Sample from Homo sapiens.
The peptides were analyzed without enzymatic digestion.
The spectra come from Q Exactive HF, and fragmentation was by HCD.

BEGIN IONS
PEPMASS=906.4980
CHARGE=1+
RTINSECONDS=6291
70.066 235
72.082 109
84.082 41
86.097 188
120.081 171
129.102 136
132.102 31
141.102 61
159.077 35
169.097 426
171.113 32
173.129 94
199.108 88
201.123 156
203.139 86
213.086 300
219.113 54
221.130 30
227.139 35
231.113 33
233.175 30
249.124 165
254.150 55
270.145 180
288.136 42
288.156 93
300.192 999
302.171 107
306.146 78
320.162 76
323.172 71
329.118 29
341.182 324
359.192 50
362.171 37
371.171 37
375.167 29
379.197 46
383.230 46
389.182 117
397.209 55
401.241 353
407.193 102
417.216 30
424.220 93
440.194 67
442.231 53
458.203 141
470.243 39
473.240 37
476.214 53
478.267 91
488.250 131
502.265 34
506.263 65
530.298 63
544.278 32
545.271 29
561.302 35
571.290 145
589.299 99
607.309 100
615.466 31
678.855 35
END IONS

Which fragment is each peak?
mz,ion
70.066,imm(P)
86.097,imm(L/I)
120.081,imm(F)
132.102,y1+
141.102,int. PA-CO
159.077,int. SA
169.097,int. PA
171.113,int. TP-CO
173.129,a2+
199.108,int. TP
201.123,b2+
203.139,y2+
219.113,int. AF
221.130,int. FT-CO
231.113,int. FT-H2O
249.124,int. FT
270.145,int. TPA
288.136,int. SAF-H2O
288.156,b3+
300.192,y3+
306.146,int. SAF
320.162,int. AFT
341.182,b4-H2O+
359.192,b4+
383.230,y4-H2O+
401.241,y4+
407.193,int. SAFT
417.216,int. AFTP
478.267,a5+
488.250,b5-H2O+
506.263,b5+
530.298,y5-H2O+
589.299,b6-H2O+
607.309,b6+

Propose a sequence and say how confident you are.
SLSAFTPAL - 99%